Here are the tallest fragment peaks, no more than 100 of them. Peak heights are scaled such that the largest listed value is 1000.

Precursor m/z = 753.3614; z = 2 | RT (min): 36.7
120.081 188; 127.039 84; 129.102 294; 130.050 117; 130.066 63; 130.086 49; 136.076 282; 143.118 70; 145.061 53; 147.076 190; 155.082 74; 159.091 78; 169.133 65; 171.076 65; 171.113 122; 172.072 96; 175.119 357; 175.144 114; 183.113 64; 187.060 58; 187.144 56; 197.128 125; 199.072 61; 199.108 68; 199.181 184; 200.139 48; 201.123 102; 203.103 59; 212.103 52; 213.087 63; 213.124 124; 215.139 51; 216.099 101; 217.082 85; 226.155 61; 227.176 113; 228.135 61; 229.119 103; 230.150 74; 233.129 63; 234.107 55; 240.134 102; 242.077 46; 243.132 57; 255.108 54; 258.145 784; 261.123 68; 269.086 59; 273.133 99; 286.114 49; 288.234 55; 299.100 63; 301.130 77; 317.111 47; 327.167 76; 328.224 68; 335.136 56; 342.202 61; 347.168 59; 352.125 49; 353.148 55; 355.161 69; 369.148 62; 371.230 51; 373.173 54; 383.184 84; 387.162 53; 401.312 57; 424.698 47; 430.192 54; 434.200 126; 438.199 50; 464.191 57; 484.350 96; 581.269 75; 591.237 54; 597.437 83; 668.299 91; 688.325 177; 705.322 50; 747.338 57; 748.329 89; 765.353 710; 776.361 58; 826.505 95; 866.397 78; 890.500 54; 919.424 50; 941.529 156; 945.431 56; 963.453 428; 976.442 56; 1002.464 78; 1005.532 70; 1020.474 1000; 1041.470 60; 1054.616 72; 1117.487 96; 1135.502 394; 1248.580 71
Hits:
  SGLLDGPTPSFSGDR (prob. 90%)
PTMs: none | Chemical formula: C64H100N18O24 | Monoisotopic mass: 1504.7158 Da | Bonds covered: 12 of 14 | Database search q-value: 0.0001 | From protein: 6-phosphogluconate dehydrogenase, decarboxylating (AA0117_g11404, A0A177D5X7)
Fragment assignments: 120.08 = imm F, 143.12 = GL-CO internal, 145.06 = b_2, 155.08 = GP internal, 171.11 = GL internal, 175.12 = y_1, 199.11 = PT internal, 199.18 = LL-CO internal, 201.12 = LD-CO internal, 227.18 = LL internal, 229.12 = LD internal, 230.15 = a_3, 240.13 = b_3-H2O, 258.15 = b_3, 342.20 = LLD internal, 347.17 = y_3, 371.23 = b_4, 383.18 = y_7++, 424.70 = y_8-H2O++, 434.20 = y_4, 581.27 = y_5, 591.24 = PSFSGD internal, 668.30 = y_6, 747.34 = y_7-H2O, 748.33 = y_7-NH3, 765.35 = y_7, 866.40 = y_8, 963.45 = y_9, 1002.46 = y_10-H2O, 1020.47 = y_10, 1117.49 = y_11-H2O, 1135.50 = y_11, 1248.58 = y_12

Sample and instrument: The sample: organism: Alternaria alternata; material: resting conidia. Digestion enzyme: trypsin. Acquisition was done on Q Exactive.